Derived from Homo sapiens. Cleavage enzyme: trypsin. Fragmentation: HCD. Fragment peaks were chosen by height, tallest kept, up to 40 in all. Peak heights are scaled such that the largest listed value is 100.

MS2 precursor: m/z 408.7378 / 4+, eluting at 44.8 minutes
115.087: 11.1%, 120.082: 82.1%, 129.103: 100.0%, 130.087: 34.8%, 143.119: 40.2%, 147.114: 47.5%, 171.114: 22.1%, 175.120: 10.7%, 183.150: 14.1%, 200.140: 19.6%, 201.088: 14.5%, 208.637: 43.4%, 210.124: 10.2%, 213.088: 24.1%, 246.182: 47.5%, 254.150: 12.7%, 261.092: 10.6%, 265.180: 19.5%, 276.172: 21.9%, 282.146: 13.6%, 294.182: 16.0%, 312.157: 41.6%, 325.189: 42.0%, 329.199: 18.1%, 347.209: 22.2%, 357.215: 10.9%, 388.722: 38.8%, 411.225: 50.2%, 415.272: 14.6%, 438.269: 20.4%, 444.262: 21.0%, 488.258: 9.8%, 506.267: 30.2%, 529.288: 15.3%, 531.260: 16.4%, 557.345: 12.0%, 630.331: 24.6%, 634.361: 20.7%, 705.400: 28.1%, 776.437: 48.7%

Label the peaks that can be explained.
* 147.114 = y_1
* 246.182 = y_2
* 506.267 = y_4
* 634.361 = y_5
* 705.400 = y_6
* 776.437 = y_7
* 388.722 = y_7++
* 276.172 = b_2
* 347.209 = b_3
* 444.262 = b_4
* 557.345 = b_5
* 129.103 = y_1-H2O
* 130.087 = y_1-NH3
* 357.215 = y_3-H2O
* 488.258 = y_4-H2O
* 529.288 = y_10-H2O++
* 329.199 = b_3-H2O
* 143.119 = internal AV-CO
* 171.114 = internal AV
* 200.140 = internal KA
* 201.088 = internal EA
* 261.092 = internal ME
* 411.225 = internal APLE
* 120.082 = F immonium

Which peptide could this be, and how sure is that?
FKAPLEAVAAKMEVK
Confidence: near certain

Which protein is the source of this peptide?
Secretoglobin family 1D member 1 (SCGB1D1, O95968), residues 49 to 63.

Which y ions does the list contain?
y1, y2, y4, y5, y6 and y7.

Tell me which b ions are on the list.
b2, b3, b4 and b5.

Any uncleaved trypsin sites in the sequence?
2 (after K2 and K11).